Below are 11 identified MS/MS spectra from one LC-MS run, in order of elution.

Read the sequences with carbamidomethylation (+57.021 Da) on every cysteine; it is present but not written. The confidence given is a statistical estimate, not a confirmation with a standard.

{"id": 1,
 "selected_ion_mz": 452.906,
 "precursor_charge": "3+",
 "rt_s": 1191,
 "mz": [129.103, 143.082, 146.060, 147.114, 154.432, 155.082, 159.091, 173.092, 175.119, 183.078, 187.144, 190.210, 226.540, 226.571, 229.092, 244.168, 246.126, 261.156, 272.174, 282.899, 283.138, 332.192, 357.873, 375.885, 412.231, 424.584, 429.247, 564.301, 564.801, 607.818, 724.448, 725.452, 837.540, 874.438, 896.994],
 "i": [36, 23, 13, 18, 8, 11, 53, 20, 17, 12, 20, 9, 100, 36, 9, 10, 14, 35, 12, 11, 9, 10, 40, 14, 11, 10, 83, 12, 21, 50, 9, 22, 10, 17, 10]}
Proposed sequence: AASPRPGADVYPR
How sure: very likely, 90%
Annotation: 175.119 (y(1)) | 272.174 (y(2)) | 874.438 (y(8)) | 564.301 (y(10)++) | 607.818 (y(11)++) | 143.082 (b(2))

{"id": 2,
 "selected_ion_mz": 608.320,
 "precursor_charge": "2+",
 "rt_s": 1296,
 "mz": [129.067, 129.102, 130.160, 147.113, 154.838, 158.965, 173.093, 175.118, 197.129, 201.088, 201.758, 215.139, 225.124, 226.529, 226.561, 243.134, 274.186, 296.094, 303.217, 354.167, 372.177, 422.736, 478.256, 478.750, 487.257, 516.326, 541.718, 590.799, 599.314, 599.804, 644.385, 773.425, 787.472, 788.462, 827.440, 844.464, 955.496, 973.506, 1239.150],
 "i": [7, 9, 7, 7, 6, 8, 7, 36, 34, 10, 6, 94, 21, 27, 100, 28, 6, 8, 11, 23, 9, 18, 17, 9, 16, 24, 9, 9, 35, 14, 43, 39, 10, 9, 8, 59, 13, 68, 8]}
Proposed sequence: LEEALERAER
How sure: very likely, 90%
Annotation: 175.118 (y(1)) | 773.425 (y(6)) | 844.464 (y(7)) | 422.736 (y(7)++) | 973.506 (y(8)) | 487.257 (y(8)++) | 243.134 (b(2)) | 372.177 (b(3)) | 827.440 (y(7)-NH3) | 955.496 (y(8)-H2O) | 478.256 (y(8)-H2O++) | 225.124 (b(2)-H2O) | 354.167 (b(3)-H2O) | 215.139 (a(2)) | 599.314 (parent-H2O++) | 599.804 (parent-NH3++) | 173.093 (internal EA-CO) | 201.088 (internal EA)

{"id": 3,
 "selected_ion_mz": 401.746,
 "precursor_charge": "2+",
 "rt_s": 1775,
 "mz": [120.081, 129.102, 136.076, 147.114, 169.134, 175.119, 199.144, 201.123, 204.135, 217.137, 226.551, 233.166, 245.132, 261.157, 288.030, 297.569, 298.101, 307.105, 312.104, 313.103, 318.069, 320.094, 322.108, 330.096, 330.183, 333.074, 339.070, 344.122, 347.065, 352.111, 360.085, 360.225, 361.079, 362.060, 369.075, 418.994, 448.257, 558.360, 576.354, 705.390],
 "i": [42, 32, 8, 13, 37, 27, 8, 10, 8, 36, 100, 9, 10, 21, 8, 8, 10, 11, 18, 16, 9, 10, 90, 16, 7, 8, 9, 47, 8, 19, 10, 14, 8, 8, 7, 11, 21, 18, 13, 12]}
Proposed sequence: LMVVVNK
How sure: very likely, 90%
Annotation: 147.114 (y(1)) | 261.157 (y(2)) | 360.225 (y(3)) | 558.360 (y(5)) | 245.132 (b(2)) | 129.102 (y(1)-H2O) | 217.137 (a(2))

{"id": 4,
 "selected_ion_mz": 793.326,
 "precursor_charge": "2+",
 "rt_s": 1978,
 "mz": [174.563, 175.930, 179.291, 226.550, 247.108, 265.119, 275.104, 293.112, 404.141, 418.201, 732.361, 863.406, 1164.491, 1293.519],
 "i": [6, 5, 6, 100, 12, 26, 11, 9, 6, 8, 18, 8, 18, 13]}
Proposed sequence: EYEGDEMNSINER
How sure: very likely, 90%
Annotation: 418.201 (y(3)) | 732.361 (y(6)) | 863.406 (y(7)) | 1164.491 (y(10)) | 1293.519 (y(11)) | 293.112 (b(2)) | 275.104 (b(2)-H2O) | 404.141 (b(3)-H2O) | 265.119 (a(2))

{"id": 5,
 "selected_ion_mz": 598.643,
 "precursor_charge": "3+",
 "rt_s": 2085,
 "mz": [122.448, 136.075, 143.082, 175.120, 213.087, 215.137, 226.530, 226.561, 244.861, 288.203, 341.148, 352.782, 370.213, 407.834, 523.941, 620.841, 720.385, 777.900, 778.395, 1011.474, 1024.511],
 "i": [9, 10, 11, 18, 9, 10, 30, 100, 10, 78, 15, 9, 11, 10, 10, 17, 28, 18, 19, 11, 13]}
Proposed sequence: AAPDQALVPERDQDIR
How sure: very likely, 90%
Annotation: 175.120 (y(1)) | 288.203 (y(2)) | 620.841 (y(10)++) | 720.385 (y(12)++) | 777.900 (y(13)++) | 143.082 (b(2)) | 213.087 (internal PD) | 341.148 (internal PDQ) | 778.395 (y(13)++ isotope)

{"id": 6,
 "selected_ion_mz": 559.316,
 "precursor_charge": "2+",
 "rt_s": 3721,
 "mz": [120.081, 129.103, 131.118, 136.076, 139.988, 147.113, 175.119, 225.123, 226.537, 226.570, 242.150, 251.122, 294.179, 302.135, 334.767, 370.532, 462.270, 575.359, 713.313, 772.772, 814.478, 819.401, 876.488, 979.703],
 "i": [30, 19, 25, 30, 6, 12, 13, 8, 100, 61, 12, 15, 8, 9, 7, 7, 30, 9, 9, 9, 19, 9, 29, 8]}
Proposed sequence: LQSVDLPAFK
How sure: near certain, 99%
Annotation: 147.113 (y(1)) | 294.179 (y(2)) | 462.270 (y(4)) | 575.359 (y(5)) | 876.488 (y(8)) | 242.150 (b(2)) | 129.103 (y(1)-H2O) | 225.123 (b(2)-NH3) | 302.135 (internal SVD) | 120.081 (Imm-F)

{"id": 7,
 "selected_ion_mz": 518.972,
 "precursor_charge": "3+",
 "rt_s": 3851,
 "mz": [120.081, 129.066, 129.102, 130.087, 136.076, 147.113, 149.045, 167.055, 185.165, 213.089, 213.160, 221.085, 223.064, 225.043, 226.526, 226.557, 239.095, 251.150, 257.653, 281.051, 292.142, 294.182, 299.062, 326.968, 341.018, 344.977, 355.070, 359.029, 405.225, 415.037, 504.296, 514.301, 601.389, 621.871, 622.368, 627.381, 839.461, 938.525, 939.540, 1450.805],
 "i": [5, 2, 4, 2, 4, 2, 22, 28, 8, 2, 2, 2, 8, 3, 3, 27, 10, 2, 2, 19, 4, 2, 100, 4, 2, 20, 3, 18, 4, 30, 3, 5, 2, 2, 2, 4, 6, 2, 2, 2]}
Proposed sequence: VLPGHIVPDIPLER
How sure: very likely, 90%
Annotation: 514.301 (y(4)) | 257.653 (y(4)++) | 627.381 (y(5)) | 839.461 (y(7)) | 938.525 (y(8)) | 213.160 (b(2)) | 504.296 (b(5)) | 185.165 (a(2))

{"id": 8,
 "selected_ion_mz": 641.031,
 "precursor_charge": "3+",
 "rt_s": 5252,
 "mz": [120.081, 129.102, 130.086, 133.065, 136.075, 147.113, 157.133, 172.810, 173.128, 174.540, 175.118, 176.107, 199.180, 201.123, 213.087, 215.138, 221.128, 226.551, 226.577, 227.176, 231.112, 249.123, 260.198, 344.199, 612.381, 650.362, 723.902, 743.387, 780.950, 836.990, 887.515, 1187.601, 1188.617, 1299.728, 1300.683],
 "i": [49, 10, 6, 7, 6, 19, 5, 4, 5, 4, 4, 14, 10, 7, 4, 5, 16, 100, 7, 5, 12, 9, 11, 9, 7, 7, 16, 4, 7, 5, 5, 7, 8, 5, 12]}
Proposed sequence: FTLIFANVEERDILLK
How sure: very likely, 90%
Annotation: 147.113 (y(1)) | 260.198 (y(2)) | 1299.728 (y(11)) | 650.362 (y(11)++) | 723.902 (y(12)++) | 836.990 (y(14)++) | 887.515 (y(15)++) | 249.123 (b(2)) | 129.102 (y(1)-H2O) | 130.086 (y(1)-NH3) | 231.112 (b(2)-H2O) | 344.199 (b(3)-H2O) | 221.128 (a(2)) | 199.180 (internal LI-CO) | 215.138 (internal TL) | 227.176 (internal LI) | 120.081 (Imm-F)

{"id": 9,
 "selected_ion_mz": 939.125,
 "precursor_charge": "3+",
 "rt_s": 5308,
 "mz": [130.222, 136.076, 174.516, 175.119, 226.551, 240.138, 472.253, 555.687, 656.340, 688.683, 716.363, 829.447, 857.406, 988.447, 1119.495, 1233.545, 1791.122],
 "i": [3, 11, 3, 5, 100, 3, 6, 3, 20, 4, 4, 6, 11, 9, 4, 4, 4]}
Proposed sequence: SGITTNAIAPALIEETNMMSNPSPEAR
How sure: very likely, 90%
Annotation: 175.119 (y(1)) | 472.253 (y(4)) | 656.340 (y(6)) | 857.406 (y(8)) | 988.447 (y(9)) | 1119.495 (y(10)) | 1233.545 (y(11)) | 829.447 (b(9)) | 240.138 (b(3)-H2O)

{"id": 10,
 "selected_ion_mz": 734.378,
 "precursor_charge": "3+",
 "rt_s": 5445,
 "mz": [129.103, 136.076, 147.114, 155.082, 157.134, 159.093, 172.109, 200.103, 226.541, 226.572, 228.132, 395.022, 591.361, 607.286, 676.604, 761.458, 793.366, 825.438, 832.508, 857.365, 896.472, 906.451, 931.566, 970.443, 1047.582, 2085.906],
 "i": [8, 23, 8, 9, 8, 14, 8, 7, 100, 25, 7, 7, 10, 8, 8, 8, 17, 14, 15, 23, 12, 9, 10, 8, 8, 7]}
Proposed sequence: GVIHIALGAVDNALWDM(+15.99)YAR
How sure: very likely, 90%
Annotation: 857.365 (y(6)) | 970.443 (y(7)) | 591.361 (b(6)) | 761.458 (b(8)) | 832.508 (b(9)) | 931.566 (b(10)) | 607.286 (y(5)-CH4SO) | 793.366 (y(6)-CH4SO) | 906.451 (y(7)-CH4SO) | 129.103 (a(2)) | 228.132 (internal GAV) | 136.076 (Imm-Y) | 159.093 (Imm-W)

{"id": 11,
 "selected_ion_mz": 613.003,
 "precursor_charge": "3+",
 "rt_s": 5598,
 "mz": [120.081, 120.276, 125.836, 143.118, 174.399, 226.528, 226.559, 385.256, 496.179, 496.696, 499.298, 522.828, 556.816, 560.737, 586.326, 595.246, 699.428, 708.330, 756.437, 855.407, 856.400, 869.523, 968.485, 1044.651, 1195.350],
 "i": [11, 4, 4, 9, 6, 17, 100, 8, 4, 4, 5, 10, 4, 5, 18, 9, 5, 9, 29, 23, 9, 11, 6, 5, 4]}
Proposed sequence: DDQHVLFILGLSNPIR
How sure: near certain, 99%
Annotation: 385.256 (y(3)) | 499.298 (y(4)) | 586.326 (y(5)) | 756.437 (y(7)) | 869.523 (y(8)) | 496.179 (b(4)) | 595.246 (b(5)) | 708.330 (b(6)) | 855.407 (b(7)) | 968.485 (b(8)) | 120.081 (Imm-F)

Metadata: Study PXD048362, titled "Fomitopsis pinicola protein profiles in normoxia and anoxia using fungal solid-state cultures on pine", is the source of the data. This sample is of Fomitopsis pinicola origin. Protease used: trypsin. MS instrument: Orbitrap Exploris 480.